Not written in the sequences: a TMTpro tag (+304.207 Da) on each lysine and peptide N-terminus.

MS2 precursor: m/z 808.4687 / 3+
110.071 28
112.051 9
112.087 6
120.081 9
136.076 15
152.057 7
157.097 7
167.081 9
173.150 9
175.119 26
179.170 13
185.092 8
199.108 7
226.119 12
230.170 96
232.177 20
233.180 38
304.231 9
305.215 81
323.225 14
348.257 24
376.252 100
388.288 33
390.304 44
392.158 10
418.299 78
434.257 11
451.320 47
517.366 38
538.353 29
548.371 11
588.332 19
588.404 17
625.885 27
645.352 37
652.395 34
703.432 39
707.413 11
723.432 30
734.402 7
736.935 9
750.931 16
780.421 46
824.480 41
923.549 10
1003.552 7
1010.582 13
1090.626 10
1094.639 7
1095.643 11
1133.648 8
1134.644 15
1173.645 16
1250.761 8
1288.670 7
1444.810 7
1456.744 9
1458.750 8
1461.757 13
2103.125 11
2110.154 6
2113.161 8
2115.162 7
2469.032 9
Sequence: IVADKDYSVTANSK
Reliability: secure
Other contenders: n/a
Modified residues: only the fixed ones; Molecular formula: C89[13C]21H182N20[15N]6O33; Monoisotopic mass: 2422.3889 Da; Matched intensity: 45%; Bond coverage: 13 of 13; From protein: L-lactate dehydrogenase B chain (LDHB, P07195); Species: Homo sapiens; Order taken from the database: none
Fragment annotation:
110.071 28 n/a
112.051 9 n/a
112.087 6 n/a
120.081 9 n/a
136.076 15 Imm-Y
152.057 7 n/a
157.097 7 n/a
167.081 9 n/a
173.150 9 n/a
175.119 26 n/a
179.170 13 n/a
185.092 8 n/a
199.108 7 n/a
226.119 12 n/a
230.170 96 n/a
232.177 20 n/a
233.180 38 n/a
304.231 9 n/a
305.215 81 whole tag
323.225 14 n/a
348.257 24 n/a
376.252 100 n/a
388.288 33 n/a
390.304 44 a1
392.158 10 n/a
418.299 78 b1
434.257 11 n/a
451.320 47 y1
517.366 38 b2
538.353 29 y2
548.371 11 n/a
588.332 19 n/a
588.404 17 b3
625.885 27 b6(2+)
645.352 37 n/a
652.395 34 y3
703.432 39 b4
707.413 11 b7(2+)
723.432 30 y4
734.402 7 int ADKD
736.935 9 n/a
750.931 16 b8(2+)
780.421 46 n/a
824.480 41 y5
923.549 10 y6
1003.552 7 y13(2+)
1010.582 13 y7
1090.626 10 n/a
1094.639 7 n/a
1095.643 11 n/a
1133.648 8 n/a
1134.644 15 n/a
1173.645 16 y8
1250.761 8 b6
1288.670 7 y9
1444.810 7 n/a
1456.744 9 n/a
1458.750 8 n/a
1461.757 13 n/a
2103.125 11 n/a
2110.154 6 n/a
2113.161 8 n/a
2115.162 7 n/a
2469.032 9 n/a

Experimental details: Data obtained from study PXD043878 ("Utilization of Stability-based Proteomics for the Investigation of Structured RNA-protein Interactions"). Sample: Homo sapiens. The sample: strain: LNCaP; material: nuclear lysate. The protein sample was treated with trypsin for digestion. These are HCD spectra acquired on Orbitrap Exploris 480.